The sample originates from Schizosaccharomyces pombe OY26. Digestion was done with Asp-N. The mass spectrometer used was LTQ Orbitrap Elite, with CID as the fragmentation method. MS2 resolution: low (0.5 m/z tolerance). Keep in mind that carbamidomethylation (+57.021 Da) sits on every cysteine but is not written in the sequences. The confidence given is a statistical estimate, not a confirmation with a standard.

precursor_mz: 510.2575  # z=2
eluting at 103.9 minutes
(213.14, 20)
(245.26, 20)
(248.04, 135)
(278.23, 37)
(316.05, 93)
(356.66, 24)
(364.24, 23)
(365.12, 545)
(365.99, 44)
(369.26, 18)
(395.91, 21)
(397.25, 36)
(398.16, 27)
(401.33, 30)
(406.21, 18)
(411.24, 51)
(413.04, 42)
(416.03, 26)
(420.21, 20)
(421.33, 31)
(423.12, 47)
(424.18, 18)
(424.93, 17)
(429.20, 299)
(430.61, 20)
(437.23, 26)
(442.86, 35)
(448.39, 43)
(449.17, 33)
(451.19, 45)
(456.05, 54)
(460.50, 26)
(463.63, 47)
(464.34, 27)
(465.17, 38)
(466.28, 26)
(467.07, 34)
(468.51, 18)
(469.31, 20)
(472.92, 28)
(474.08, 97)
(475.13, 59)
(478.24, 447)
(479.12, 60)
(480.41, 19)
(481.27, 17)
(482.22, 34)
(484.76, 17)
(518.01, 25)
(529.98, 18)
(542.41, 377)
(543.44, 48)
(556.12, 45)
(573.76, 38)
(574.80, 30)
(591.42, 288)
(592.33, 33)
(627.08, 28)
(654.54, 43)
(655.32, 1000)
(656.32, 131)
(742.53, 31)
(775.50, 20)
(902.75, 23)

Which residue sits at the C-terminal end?
V, valine.

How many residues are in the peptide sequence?
9 amino acid residues.

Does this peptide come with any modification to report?
Nope.

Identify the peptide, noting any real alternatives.
DEAIILSCV (prob. 0.99)

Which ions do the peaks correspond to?
y2+ 278.23, b3+ 316.05, y3+ 365.12, y3+ isotope 365.99, b4-H2O+ 411.24, b4+ 429.20, y4+ 478.24, y4+ isotope 479.12, b5+ 542.41, b5+ isotope 543.44, y5+ 591.42, y5+ isotope 592.33, b6+ 655.32, b6+ isotope 656.32, b7+ 742.53

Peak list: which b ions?
b3, b4, b5, b6 and b7.

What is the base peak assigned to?
m/z 655.32 corresponds to b6+, i.e. the first 6 residues (DEAIIL), charge 1+.